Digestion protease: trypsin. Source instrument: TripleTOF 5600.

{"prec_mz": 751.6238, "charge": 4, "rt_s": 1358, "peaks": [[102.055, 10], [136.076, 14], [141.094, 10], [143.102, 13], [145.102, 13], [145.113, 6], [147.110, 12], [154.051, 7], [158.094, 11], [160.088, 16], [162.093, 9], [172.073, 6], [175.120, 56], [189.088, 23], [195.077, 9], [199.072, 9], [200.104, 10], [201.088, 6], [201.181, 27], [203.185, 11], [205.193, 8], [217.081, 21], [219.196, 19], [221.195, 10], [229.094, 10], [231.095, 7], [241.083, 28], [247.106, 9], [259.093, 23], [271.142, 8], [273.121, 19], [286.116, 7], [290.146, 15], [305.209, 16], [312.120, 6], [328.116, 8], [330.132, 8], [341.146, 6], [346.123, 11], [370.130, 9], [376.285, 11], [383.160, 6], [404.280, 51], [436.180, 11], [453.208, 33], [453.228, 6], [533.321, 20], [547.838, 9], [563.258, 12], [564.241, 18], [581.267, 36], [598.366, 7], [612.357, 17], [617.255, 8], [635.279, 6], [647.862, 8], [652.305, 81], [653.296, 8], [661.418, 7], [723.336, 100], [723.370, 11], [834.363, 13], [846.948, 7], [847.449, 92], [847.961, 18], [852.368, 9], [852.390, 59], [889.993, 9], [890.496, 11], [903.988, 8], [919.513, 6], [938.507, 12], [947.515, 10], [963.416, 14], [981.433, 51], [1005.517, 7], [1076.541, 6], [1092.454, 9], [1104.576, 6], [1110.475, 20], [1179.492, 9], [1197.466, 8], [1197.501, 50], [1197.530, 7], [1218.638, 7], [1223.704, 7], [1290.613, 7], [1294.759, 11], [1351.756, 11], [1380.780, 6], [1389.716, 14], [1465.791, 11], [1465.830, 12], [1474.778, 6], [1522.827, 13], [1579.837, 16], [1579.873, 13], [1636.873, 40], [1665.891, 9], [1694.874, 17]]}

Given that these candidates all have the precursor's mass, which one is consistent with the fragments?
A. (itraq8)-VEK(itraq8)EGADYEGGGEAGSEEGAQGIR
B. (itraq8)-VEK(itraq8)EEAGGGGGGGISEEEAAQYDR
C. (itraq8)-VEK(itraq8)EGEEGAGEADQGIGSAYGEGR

Candidate B.

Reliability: very strong, 99%
Identified fragments: 723.336 y6, 847.449 b13 2+, 652.305 y5, 852.390 y7, 175.120 y1, 981.433 y8, 404.280 b1, 1197.501 y10, 1636.873 b12, 581.267 y4, 453.208 y3, 241.083 internal-EE-H2O, 189.088 internal-SE-CO, 259.093 internal-EE, 217.081 internal-SE, 533.321 b2, 1110.475 y9, 273.121 y2-NH3, 564.241 y4-NH3, 612.357 b5 2+, 1579.837 b11, 290.146 y2, 136.076 imm(Y), 963.416 y8-H2O, 834.363 y7-H2O, 1522.827 b10, 563.258 y4-H2O, 1465.830 b9, 938.507 b15-H2O 2+, 158.094 y1-NH3, 1294.759 b6, 436.180 y3-NH3, 346.123 internal-SEE, 376.285 a1, 1351.756 b7, 947.515 b15 2+, 200.104 internal-AQ, 102.055 imm(E), 229.094 internal-GGGG, 547.838 b4 2+, 1092.454 y9-H2O, 199.072 internal-SE-H2O, 1179.492 y10-H2O, 271.142 internal-AAQ, 903.988 b14 2+, 330.132 internal-EEA, 328.116 internal-SEE-H2O, 231.095 internal-EE-CO, 1223.704 b5, 312.120 internal-EEA-H2O, 201.088 internal-EA, 1076.541 b17 2+, 172.073 internal-GGG, 635.279 y5-NH3